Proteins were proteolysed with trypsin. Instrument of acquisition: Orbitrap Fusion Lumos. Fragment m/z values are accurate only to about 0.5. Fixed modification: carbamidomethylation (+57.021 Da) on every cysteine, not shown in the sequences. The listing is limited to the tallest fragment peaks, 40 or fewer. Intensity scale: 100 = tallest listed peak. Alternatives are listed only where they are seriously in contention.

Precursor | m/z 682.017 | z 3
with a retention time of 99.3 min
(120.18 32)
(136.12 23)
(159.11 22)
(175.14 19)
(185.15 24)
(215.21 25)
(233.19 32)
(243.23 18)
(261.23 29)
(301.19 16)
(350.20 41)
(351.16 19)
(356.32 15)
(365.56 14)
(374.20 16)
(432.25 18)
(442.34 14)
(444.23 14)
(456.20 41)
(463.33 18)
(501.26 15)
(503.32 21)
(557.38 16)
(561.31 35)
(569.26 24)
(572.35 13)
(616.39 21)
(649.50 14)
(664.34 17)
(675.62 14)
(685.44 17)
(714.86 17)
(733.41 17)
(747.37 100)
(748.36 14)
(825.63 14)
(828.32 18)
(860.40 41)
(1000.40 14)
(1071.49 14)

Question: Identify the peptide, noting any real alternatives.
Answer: FLLELPQDDLIWEQER
Confidence: very strong

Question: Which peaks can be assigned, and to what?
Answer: {"175.14": "y1 +R", "432.25": "y3 +QE", "561.31": "y4 +E", "747.37": "y5 +W", "860.40": "y6 +I", "714.86": "y11^2", "261.23": "b2 +FL", "503.32": "b4 +LE", "616.39": "b5 +L", "649.50": "b11^2", "356.32": "b3-H2O", "733.41": "b12-H2O^2", "233.19": "a2", "685.44": "a6", "374.20": "b3 or y5^2", "1071.49": "b9 or y8-NH3", "120.18": "imm. F", "159.11": "imm. W", "748.36": "y5+i"}

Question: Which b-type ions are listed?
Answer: b2, b4, b5 and b11.

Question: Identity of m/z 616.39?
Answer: At m/z 616.39 the ion is b5, which denotes the first 5 residues (FLLEL), charge 1+.

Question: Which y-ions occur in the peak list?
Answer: y1, y3, y4, y5, y6 and y11.

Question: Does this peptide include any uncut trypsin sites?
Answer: No site was missed.